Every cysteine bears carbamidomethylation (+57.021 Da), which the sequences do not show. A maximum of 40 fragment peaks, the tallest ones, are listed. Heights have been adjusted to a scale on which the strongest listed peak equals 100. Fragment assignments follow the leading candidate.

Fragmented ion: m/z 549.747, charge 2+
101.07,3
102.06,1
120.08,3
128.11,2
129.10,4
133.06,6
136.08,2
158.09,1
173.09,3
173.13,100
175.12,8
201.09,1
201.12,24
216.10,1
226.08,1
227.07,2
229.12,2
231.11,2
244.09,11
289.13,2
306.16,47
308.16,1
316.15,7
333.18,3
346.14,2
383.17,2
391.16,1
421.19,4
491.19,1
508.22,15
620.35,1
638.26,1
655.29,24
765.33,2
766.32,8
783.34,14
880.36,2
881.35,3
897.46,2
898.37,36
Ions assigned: 175.12 -> y1 +R | 306.16 -> y2 +M | 421.19 -> y3 +D | 508.22 -> y4 +S | 655.29 -> y5 +F | 783.34 -> y6 +Q | 898.37 -> y7 +D | 201.12 -> b2 +SL | 316.15 -> b3 +D | 158.09 -> y1-NH3 | 289.13 -> y2-NH3 | 491.19 -> y4-NH3 | 638.26 -> y5-NH3 | 765.33 -> y6-H2O | 766.32 -> y6-NH3 | 383.17 -> y6-H2O(2+) | 880.36 -> y7-H2O | 881.35 -> y7-NH3 | 173.13 -> a2 | 216.10 -> int(DQ-CO) | 229.12 -> int(LD) | 244.09 -> int(DQ) | 391.16 -> int(DQF) | 101.07 -> imm. Q | 120.08 -> imm. F
Best candidate: SLDQFSDMR
Match confidence: 0.99
Modifications: none
Chemical formula: C45H71N13O17S
Theoretical neutral mass: 1097.4812 Da
From protein: LIM domain only 7 (Lmo7, A0AAQ4VMW3)
Protein's organism: Mus musculus
Precursor neutral mass: 1097.479 Da
Residues the ladder does not order: S1-L2

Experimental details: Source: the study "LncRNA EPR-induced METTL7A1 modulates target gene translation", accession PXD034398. Sample species: Mus musculus. Digestion: trypsin. Instrument of acquisition: Q Exactive.